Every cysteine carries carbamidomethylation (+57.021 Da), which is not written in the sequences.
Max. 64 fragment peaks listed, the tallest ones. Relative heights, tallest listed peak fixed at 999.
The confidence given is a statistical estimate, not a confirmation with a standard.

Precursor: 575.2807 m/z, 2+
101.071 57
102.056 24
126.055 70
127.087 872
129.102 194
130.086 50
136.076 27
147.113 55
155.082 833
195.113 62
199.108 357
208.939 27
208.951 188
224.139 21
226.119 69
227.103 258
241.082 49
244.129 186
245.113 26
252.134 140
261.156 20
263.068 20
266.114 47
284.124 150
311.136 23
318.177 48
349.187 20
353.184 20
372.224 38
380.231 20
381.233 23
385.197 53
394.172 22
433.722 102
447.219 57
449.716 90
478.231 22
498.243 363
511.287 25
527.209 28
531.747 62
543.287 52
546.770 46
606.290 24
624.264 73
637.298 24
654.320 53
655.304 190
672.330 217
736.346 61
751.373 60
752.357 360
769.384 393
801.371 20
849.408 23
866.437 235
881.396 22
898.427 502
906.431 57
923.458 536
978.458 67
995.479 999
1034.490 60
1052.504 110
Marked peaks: [(101.071, "immonium Q"), (102.056, "immonium E"), (127.087, "internal GP-CO"), (129.102, "y(1)-H2O"), (130.086, "y(1)-NH3"), (147.113, "y(1)"), (155.082, "internal GP"), (195.113, "internal PP"), (199.108, "a(2)"), (226.119, "internal PQ"), (227.103, "b(2)"), (244.129, "y(2)-NH3"), (252.134, "internal GPP"), (261.156, "y(2)"), (266.114, "b(3)-H2O"), (284.124, "b(3)"), (318.177, "y(3)"), (349.187, "internal GPPP"), (385.197, "y(7)(2+)"), (433.722, "y(8)(2+)"), (447.219, "y(4)"), (478.231, "b(5)"), (606.290, "internal PPPQEG"), (654.320, "y(6)-H2O"), (655.304, "y(6)-NH3"), (672.330, "y(6)"), (751.373, "y(7)-H2O"), (752.357, "y(7)-NH3"), (769.384, "y(7)"), (849.408, "y(8)-NH3"), (866.437, "y(8)"), (906.431, "y(9)-NH3"), (923.458, "y(9)"), (1034.490, "y(10)-H2O"), (1052.504, "y(10)")]
Plausible peptides:
- PEGPPPQEGNK - 70%
- PQ[Deamidated]GPPPQEGNK - 20%
More than one peptide fits the precursor and some of the fragments.
Neutral mass: 1148.547 Da

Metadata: The sample originates from Homo sapiens. The sample: material: stimulated saliva; extract: LysC and trypsin digest; method: nano-LC C18 reversed phase, Q Exactive HF, top12 DDA HCD. Digestion: trypsin. Tandem mass spectra were obtained by HCD.